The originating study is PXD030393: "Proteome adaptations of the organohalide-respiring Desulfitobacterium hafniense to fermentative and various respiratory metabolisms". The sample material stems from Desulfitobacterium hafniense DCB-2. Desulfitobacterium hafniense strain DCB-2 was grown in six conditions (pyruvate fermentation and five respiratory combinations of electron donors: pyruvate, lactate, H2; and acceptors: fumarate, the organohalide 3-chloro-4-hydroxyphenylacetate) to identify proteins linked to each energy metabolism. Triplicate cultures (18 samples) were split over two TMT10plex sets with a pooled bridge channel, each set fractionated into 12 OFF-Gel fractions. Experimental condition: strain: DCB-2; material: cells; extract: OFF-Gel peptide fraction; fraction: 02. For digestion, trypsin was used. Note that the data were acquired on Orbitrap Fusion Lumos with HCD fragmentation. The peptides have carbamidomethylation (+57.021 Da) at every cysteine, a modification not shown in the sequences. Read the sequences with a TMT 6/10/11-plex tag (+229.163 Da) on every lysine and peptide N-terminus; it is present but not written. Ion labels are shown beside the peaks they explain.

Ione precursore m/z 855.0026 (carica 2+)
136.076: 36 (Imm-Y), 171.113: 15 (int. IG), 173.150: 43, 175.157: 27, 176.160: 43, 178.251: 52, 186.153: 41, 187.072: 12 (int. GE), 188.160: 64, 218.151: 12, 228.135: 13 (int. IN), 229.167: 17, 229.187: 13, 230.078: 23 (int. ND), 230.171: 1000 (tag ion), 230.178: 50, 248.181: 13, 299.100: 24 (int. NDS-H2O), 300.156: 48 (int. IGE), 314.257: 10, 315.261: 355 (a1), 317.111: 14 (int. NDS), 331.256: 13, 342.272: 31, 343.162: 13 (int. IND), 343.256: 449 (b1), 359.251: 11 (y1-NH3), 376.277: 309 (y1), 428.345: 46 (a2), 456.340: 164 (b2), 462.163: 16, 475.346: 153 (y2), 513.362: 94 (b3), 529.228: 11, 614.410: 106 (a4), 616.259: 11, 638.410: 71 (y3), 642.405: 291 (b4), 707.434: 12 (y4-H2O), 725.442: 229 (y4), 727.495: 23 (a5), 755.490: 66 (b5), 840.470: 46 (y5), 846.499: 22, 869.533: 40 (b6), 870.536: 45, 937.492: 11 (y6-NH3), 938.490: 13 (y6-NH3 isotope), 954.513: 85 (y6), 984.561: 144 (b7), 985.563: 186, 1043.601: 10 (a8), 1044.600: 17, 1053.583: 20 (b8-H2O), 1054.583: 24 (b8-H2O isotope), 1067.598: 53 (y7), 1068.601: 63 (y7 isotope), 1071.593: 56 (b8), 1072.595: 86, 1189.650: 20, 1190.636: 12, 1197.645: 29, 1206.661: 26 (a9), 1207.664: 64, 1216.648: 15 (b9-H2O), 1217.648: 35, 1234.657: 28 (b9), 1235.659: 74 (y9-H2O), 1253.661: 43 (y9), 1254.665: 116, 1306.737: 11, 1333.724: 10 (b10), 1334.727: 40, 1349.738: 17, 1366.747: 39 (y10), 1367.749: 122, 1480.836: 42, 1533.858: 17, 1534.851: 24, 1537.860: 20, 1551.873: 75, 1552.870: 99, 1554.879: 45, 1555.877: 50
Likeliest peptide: IIGEINDSYVK - firm
PTMs: only the fixed ones
Elemental formula: C72[13C]8H131N15[15N]2O23
Calculated mass: 1707.9813 Da
Backbone bonds with an ion: 10 of 10
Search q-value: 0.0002
Source protein: Cupin 2 conserved barrel domain protein (Dhaf_4683, B8FXS9)
Residues: 26-36
Residues the ladder does not order: none